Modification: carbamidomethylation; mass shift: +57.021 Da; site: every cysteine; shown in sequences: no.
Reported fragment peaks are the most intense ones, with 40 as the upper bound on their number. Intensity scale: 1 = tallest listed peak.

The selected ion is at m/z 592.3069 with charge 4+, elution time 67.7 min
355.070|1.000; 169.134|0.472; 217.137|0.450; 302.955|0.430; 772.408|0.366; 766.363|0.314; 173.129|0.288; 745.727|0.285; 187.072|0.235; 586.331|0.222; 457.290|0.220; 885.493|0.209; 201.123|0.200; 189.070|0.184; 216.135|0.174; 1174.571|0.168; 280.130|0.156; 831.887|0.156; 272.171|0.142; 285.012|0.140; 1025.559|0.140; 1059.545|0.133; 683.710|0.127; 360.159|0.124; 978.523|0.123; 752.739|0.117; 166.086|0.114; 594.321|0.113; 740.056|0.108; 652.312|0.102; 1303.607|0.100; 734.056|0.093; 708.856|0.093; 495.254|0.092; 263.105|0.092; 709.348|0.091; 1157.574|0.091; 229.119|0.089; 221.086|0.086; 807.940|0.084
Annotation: 166.086 y1 +F; 280.130 y2 +N; 495.254 y4 +SK; 594.321 y5 +V; 683.710 y19+++; 745.727 y21+++ +GE; 189.070 b2 +MG; 708.856 b13++; 263.105 y2-NH3
Assignment: MGESDDSILRLAKADGIVSKNF 0.90
PTMs: none
Molecular formula: C101H168N28O35S
Cleavages seen: 8 of 21
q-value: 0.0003
Taxon: Homo sapiens
Observed mass: 2365.198 Da
Stretches of unproven order: S4-K13, A14-I17, S19-K20

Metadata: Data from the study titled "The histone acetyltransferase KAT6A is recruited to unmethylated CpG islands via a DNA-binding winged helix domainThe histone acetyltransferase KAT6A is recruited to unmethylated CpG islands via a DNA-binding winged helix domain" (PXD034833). Source species: Homo sapiens. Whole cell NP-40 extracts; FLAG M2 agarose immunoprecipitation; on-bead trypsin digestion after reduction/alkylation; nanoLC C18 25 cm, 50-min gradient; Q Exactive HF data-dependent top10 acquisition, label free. Recorded for this sample: strain: HEK293; material: cells; extract: FLAG immunoprecipitation. Proteolysis was carried out with trypsin. Instrument = Q Exactive HF; fragmentation = HCD.